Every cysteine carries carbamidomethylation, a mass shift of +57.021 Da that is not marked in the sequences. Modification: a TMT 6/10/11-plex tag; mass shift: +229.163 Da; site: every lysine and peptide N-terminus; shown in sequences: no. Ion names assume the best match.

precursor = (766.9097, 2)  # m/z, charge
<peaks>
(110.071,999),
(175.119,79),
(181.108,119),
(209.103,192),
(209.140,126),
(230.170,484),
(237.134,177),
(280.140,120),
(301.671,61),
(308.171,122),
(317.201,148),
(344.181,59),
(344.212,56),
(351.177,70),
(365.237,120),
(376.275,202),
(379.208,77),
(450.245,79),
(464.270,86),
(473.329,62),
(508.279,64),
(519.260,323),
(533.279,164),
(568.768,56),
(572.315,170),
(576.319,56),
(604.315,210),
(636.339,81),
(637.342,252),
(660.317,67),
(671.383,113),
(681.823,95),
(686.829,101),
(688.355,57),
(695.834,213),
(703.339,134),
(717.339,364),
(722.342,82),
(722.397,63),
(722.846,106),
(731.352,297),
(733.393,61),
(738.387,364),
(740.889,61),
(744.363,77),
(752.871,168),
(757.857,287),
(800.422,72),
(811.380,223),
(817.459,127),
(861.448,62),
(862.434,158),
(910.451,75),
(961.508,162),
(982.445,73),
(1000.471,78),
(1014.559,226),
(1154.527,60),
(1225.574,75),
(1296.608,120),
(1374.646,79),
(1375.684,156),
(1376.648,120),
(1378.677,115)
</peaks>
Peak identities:
y1	175.119
tag ion	230.170
b1	317.201
b3	519.260
y6	572.315
y7	671.383
b5	733.393
y8	800.422
b6	862.434
b7	961.508
y10	1014.559
Suggested sequence: SSDTIEVPSVGGR [0.99]
Modifications: only the fixed ones
Molecular formula: C61[13C]4H110N17[15N]O24
Monoisotopic mass: 1531.8045 Da
Mass error: +0.2 ppm
Explained intensity: 21%
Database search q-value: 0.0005
From protein: Cell division protein FtsA (ftsA, A0A6P1ZMZ6)
Location: 267-279
Organism: Oceanidesulfovibrio marinus
Neutral mass: 1531.805 Da

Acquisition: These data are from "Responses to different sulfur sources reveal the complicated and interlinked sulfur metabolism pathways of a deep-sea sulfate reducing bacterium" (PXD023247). Origin (species): Oceanidesulfovibrio marinus. Sample conditions: run type: fraction series; strain: CS1; material: cells. Digestion protease: trypsin. MS instrument: Q Exactive Plus | fragmentation: HCD.